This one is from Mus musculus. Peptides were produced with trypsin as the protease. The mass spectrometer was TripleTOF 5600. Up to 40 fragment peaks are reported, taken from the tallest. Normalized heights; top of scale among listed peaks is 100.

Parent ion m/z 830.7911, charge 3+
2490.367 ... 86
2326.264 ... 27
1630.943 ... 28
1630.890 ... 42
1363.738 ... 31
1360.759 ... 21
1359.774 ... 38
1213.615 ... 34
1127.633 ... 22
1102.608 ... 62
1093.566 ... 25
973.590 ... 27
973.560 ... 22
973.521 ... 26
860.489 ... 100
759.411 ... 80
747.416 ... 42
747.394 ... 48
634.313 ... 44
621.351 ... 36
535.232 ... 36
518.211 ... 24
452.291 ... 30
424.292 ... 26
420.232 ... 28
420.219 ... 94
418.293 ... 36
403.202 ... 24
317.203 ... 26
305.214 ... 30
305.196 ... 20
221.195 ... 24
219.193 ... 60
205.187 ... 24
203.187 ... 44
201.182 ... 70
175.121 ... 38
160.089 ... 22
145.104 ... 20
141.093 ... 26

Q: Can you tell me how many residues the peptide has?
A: A total of 16 residues.

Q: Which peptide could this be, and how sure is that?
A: (itraq8)-FK(itraq8)NENFEIIIVDTSGR
Estimated probability: 99%

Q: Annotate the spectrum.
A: y3²⁺ at 160.089, y1 at 175.121, cleaved tag at 305.214, y4 at 420.219, a1 at 424.292, y5-NH3 at 518.211, b5²⁺ at 621.351, y6 at 634.313, y7 at 747.394, b7²⁺ at 759.411, y8 at 860.489, y9 at 973.560, y10 at 1102.608, y12 at 1363.738, b8 at 1630.890, prec at 2490.367